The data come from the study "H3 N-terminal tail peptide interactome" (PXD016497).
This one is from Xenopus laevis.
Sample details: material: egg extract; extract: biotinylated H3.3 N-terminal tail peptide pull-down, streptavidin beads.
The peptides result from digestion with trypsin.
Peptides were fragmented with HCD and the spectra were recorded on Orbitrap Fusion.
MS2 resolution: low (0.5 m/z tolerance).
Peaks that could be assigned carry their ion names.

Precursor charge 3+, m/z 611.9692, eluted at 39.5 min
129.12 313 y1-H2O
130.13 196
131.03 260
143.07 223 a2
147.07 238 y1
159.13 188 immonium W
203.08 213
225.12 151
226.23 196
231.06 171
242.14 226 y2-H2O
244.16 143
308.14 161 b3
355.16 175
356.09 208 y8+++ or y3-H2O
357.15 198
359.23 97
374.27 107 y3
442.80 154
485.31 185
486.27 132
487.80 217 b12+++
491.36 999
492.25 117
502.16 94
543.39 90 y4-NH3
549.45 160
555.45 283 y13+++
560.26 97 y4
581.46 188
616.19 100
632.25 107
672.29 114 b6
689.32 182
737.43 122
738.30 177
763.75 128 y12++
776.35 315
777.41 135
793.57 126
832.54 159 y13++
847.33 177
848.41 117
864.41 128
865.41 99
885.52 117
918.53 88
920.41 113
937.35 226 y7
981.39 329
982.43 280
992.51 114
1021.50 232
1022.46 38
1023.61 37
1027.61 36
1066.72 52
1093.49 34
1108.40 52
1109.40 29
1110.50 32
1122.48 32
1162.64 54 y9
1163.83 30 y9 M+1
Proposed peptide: AVHSYNPKDFDWNLK
Match probability: 99%
Modified residues: none
Cleavages seen: 7 of 14
From protein: YTH domain-containing family protein (ythdf1.S, A0A974BTF5)
Organism: Xenopus laevis
Residues the ladder does not order: A1-V2, S4-N6, P7-K8, D9-D11, N13-L14